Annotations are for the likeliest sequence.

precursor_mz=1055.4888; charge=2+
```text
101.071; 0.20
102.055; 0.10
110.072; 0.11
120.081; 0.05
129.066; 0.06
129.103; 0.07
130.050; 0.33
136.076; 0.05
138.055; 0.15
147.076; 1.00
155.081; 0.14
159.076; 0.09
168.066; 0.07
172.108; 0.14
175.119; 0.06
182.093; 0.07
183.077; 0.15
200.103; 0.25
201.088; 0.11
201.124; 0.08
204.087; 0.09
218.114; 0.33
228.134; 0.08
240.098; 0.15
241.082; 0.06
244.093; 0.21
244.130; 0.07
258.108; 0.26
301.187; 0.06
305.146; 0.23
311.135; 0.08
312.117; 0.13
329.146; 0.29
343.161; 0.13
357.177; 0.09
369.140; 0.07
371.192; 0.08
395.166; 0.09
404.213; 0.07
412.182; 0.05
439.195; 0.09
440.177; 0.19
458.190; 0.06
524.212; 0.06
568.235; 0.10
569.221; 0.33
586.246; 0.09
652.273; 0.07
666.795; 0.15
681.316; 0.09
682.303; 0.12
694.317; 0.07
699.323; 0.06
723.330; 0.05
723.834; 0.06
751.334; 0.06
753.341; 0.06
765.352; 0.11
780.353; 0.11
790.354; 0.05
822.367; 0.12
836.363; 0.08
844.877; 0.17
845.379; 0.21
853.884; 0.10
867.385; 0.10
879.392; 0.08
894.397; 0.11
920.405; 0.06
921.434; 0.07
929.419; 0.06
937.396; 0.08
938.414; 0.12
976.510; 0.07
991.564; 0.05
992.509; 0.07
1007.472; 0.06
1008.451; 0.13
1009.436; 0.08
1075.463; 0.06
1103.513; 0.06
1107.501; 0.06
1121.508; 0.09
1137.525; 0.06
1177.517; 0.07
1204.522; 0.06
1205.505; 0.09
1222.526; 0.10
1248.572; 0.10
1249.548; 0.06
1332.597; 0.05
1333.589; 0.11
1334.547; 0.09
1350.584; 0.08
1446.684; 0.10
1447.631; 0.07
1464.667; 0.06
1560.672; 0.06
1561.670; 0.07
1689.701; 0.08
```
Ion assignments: 101.071 a(1) | 102.055 imm(E) | 110.072 imm(H) | 129.066 y(1)-18 | 130.050 y(1)-17 | 147.076 y(1) | 159.076 int(SA) | 172.108 a(2) | 182.093 b(2)-18 | 183.077 b(2)-17 | 200.103 b(2) | 201.088 y(2)-17 | 218.114 y(2) | 228.134 int(LN) | 240.098 int(EQ-18) | 244.093 int(NE) | 258.108 int(EQ) | 305.146 y(3) | 311.135 b(3)-18 | 312.117 b(3)-17 | 329.146 b(3) | 343.161 int(NEV) | 357.177 int(LNE) | 371.192 int(QEL) | 395.166 int(HEQ) | 404.213 y(4) | 439.195 b(4)-18 | 440.177 b(4)-17 | 458.190 int(AEQE) | 568.235 b(5)-18 | 569.221 b(5)-17 | 586.246 b(5) | 666.795 b(12)-18(2+) | 681.316 b(6)-18 | 682.303 b(6)-17 | 723.330 b(13)-18(2+) | 723.834 b(13)-17(2+) | 753.341 b(7)-17 | 780.353 b(14)-18(2+) | 844.877 b(15)-18(2+) | 845.379 b(15)-18(2+) isotope | 853.884 b(15)(2+) | 867.385 b(8)-18 | 938.414 b(9)-18 | 1137.525 y(10)-17 | 1204.522 b(11)-18 | 1205.505 b(11)-17 | 1222.526 b(11) | 1350.584 b(12)
Proposed peptide: QAEQELADAHEQLNEVSAQ
ID confidence: confident
Elemental formula: C86H136N26O36
Monoisotopic mass: 2108.9611 Da
Precursor mass error: +0.9 ppm
Share of listed intensity explained: 66%
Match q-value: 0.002
Precursor neutral mass: 2108.963 Da

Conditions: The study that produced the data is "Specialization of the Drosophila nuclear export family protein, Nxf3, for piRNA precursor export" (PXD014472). Organism(s): Drosophila melanogaster. Sample conditions: strain: w1118; material: ovary; genotype: wild type (control); time: 3-5 days old; treatment: Nxf3 immunoprecipitation; extract: anti-Nxf3 immunoprecipitate, on-bead trypsin digest. Enzyme used for proteolysis: trypsin. Fragment spectra were generated by HCD and measured on Q Exactive HF.